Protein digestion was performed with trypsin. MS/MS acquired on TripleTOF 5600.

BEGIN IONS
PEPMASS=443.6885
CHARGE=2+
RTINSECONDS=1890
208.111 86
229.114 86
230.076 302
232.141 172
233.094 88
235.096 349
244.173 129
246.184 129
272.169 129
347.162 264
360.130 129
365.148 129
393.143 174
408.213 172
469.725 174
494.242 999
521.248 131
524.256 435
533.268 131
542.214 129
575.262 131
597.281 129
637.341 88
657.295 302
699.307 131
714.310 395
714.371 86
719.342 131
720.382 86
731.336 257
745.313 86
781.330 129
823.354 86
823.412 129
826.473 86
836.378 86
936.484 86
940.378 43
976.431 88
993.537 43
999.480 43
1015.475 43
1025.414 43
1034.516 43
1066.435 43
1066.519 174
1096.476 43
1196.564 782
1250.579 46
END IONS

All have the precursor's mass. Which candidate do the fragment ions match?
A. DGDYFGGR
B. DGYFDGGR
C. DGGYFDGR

Option C: DGGYFDGR. Per candidate, the matched b and y ions number 2 for A, 2 for B and 7 for C.

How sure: 0.99
Explained peaks: 494.24 y4; 714.31 y6; 230.08 b3; 657.30 y5; 347.16 y3; 393.14 b4; 232.14 y2